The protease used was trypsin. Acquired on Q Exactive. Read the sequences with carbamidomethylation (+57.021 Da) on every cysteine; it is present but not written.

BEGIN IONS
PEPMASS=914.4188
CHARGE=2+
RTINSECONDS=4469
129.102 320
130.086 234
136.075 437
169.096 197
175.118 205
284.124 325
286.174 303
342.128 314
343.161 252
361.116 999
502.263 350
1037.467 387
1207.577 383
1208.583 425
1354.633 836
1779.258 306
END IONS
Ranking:
#1 MNDLFGLNSNGYPTER (confidence 90%)
Theoretical neutral mass: 1826.8257 Da; Precursor mass error: -1.5 ppm; Intensity explained: 68%; Order not fixed by the main ion series: M1-D3, G6-L7, N8-Y12, P13-E15
Peaks accounted for: y1 175.118, y4 502.263, y9 1037.467, y11 1207.577, y12 1354.633, b3 361.116, internal NDL 343.161, imm(Y) 136.075, y11 isotope 1208.583